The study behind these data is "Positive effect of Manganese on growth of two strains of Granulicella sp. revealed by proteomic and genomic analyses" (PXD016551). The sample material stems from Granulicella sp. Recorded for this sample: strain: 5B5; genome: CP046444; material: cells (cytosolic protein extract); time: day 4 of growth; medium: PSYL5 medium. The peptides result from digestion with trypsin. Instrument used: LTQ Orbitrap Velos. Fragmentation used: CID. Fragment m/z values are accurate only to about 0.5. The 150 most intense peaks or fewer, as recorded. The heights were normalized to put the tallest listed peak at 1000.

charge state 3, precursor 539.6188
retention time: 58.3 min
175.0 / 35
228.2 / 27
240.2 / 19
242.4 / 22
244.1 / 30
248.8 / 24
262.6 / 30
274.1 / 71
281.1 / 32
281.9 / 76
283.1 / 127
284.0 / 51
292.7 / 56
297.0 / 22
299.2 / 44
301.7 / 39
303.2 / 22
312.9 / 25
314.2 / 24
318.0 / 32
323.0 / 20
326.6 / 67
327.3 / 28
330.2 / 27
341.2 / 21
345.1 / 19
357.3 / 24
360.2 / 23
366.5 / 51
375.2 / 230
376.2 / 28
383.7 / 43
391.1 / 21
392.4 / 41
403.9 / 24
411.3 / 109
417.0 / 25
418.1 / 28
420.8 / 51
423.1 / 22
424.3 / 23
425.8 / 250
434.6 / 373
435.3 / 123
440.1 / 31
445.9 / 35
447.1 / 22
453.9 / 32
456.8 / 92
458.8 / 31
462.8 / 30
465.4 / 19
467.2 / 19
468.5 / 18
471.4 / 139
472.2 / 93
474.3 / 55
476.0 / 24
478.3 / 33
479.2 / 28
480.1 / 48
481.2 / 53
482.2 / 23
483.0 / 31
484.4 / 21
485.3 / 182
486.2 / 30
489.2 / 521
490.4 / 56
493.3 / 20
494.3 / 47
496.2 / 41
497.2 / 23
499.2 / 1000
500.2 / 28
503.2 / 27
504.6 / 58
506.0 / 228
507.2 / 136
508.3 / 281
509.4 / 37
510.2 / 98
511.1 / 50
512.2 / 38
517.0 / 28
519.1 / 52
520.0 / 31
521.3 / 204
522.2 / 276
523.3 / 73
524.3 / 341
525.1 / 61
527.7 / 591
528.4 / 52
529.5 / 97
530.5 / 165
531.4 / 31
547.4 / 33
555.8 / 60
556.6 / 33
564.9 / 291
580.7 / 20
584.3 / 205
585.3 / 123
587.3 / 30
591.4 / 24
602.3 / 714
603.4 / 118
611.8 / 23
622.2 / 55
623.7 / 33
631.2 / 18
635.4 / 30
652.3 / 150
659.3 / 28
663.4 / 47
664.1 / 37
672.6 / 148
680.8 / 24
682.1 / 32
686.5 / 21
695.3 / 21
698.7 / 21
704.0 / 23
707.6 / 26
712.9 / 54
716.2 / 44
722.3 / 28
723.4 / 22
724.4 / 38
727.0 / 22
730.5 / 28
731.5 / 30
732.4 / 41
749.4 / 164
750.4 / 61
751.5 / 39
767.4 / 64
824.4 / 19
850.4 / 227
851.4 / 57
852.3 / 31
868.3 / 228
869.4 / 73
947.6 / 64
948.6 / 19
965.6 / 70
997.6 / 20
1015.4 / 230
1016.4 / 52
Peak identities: 175.0 y1, 274.1 y2, 297.0 b3, 375.2 y3, 376.2 y3 M+1, 411.3 b4, 425.8 y7^2 or b8-H2O^2, 434.6 b8^2, 489.2 y4, 490.4 y4 M+1, 499.2 b9-H2O^2, 508.3 b9^2, 524.3 b5, 525.1 b5 M+1, 564.9 b10^2, 584.3 y5-H2O, 602.3 y5, 603.4 y5 M+1, 652.3 b6, 672.6 b12^2, 749.4 y6, 750.4 y6 M+1, 767.4 b7, 850.4 y7, 868.3 b8, 869.4 b8 M+1, 1015.4 b9, 1016.4 b9 M+1
Match: PAQNIQDTFLNTVR, 99%
Theoretical neutral mass: 1615.8318 Da; Precursor error: +1.7 ppm; Intensity explained: 49%; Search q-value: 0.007; Neutral mass: 1615.835 Da; Residues whose order the peaks leave open: P1-Q3